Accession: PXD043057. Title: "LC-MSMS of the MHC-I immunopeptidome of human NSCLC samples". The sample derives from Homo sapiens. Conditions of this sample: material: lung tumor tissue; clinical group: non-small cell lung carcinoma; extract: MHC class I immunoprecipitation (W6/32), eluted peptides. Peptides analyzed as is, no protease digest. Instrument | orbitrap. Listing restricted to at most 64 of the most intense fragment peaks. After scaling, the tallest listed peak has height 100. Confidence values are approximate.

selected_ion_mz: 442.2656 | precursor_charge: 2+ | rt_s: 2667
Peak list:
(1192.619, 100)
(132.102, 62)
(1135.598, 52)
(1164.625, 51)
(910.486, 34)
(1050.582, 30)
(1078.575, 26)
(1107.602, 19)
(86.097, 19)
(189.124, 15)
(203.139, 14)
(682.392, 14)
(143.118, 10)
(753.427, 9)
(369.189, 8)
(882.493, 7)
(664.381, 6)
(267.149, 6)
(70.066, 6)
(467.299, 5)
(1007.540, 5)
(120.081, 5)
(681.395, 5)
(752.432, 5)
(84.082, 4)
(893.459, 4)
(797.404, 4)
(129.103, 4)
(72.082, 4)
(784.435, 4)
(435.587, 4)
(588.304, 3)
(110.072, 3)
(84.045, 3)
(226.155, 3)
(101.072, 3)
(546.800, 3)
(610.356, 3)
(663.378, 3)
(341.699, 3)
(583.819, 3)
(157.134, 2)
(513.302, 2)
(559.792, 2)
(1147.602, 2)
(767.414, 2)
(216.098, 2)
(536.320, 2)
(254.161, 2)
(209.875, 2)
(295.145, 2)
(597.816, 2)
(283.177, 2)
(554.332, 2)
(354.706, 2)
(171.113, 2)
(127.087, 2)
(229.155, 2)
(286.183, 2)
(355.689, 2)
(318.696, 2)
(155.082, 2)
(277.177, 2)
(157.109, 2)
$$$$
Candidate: TPKSVPAAL (0.70); else VAPTAGLAAL (0.05)
Precursor neutral mass: 882.517 Da
Identified fragments (best match): y1 +L 132.102, y2 +A 203.139, b5 513.302, b6 +P 610.356, b7 +A 681.395, b8 +A 752.432, b7-H2O 663.378, a2 171.113, immonium P 70.066, immonium V 72.082, immonium K-NH3 84.082, immonium L/I 86.097